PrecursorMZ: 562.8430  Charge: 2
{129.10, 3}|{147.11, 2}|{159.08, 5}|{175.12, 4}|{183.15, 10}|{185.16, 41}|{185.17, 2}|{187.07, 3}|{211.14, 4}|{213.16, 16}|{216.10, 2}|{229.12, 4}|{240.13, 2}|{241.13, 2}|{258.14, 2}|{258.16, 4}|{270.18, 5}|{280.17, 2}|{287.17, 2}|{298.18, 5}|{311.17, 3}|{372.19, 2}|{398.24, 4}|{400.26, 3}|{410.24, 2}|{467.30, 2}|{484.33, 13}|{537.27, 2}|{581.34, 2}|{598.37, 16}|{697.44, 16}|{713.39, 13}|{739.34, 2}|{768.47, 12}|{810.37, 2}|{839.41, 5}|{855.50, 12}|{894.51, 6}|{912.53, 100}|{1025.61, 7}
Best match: VLGSAVNPVLR
Probability: 99%
Elemental formula: C50H89N15O14 | Error: +0.1 ppm | Bond coverage: 8 of 10 | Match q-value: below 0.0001 | From protein: Isocitrate dehydrogenase [NADP] (Fjoh_2181, A5FHV4) | Protein positions: 130-140 | Measured neutral mass: 1123.671 Da | Order not fixed by the main ion series: P8-L10
Assignments:
159.08: internal SA
175.12: y1
185.16: a2
213.16: b2
216.10: internal GSA
240.13: internal LGS-H2O
258.14: internal LGS
270.18: b3
311.17: internal VNP
372.19: internal SAVN
410.24: b5-H2O
467.30: y4-NH3
484.33: y4
581.34: y5-NH3
598.37: y5
697.44: y6
768.47: y7
855.50: y8
894.51: y9-H2O
912.53: y9
1025.61: y10

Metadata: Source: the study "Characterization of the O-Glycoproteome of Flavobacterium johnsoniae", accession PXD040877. The sample was prepared from Flavobacterium johnsoniae UW101. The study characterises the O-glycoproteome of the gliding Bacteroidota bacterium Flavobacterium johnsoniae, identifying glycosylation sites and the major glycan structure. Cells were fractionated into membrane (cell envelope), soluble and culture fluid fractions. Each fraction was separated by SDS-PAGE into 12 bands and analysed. Cells fractionated into membrane, soluble and culture fluid; SDS-PAGE, 12 gel bands excised, in-gel trypsin digestion; label-free LC-MS/MS on Orbitrap Fusion Lumos. The digest was prepared with trypsin. What were the spectra measured on? Orbitrap Fusion Lumos.